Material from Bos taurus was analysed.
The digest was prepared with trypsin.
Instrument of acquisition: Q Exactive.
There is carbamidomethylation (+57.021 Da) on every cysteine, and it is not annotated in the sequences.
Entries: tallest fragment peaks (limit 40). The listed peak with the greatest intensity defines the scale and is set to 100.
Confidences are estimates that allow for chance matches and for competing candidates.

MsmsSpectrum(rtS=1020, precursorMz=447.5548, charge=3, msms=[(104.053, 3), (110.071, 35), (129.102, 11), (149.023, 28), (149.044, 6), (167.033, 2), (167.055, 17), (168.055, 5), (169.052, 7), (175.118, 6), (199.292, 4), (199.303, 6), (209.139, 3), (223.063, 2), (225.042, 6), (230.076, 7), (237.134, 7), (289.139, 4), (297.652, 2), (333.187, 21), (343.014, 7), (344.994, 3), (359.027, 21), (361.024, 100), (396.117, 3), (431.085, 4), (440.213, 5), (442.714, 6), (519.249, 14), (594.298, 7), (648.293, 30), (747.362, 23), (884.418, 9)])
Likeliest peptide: KNDVHVEADSAR
Reliability: 99%
PTMs: none
Elemental formula: C54H89N19O21
Monoisotopic mass: 1339.6480 Da
Mass error: -4.1 ppm
Cleavages seen: 6 of 11
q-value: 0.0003
Source protein: Synaptogyrin-2 (SYNGR2, A7E3W5)
Location: 135-146
Organism: Bos taurus
Observed mass: 1339.643 Da
Residues the ladder does not order: K1-V4, A8-D9, S10-A11
Explained peaks:
175.118 → y1+
333.187 → y3+
519.249 → y5+
648.293 → y6+
747.362 → y7+
884.418 → y8+
442.714 → y8++
594.298 → b5+
297.652 → b5++
440.213 → b4-NH3+
289.139 → b5-NH3++
110.071 → immonium H